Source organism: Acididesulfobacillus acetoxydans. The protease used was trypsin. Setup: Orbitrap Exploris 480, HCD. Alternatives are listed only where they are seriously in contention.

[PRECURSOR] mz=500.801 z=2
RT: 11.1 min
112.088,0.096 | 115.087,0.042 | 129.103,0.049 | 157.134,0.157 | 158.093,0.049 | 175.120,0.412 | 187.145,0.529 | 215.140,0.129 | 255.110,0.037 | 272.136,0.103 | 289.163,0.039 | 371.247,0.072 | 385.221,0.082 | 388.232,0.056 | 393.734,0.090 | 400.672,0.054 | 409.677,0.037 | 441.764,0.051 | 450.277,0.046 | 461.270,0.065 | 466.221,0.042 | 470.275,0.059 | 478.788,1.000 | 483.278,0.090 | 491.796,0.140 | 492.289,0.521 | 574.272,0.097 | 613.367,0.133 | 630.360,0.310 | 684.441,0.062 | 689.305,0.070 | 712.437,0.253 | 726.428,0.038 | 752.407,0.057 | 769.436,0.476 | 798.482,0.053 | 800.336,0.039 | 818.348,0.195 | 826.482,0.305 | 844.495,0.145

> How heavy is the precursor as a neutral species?
999.587 Da, where the mass equals 2 times (m/z − 1.00728).

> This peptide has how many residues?
Residue count: 8.

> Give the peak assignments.
175.120	y1 +R
289.163	y2 +N
388.232	y3 +V
630.360	y5 +EL
393.734	y6^2+ +R
450.277	y7^2+ +I
215.140	b2 +TI
613.367	b5 +REL
712.437	b6 +V
826.482	b7 +N
158.093	y1-17
272.136	y2-17
769.436	y6-17
385.221	y6-17^2+
441.764	y7-17^2+
187.145	a2
684.441	a6
798.482	a7
491.796	parent-18^2+
492.289	parent-17^2+
112.088	immonium R-17

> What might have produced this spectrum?
TIRELVNR (prob. 99%)

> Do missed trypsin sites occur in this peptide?
Missed sites: 1, after R3.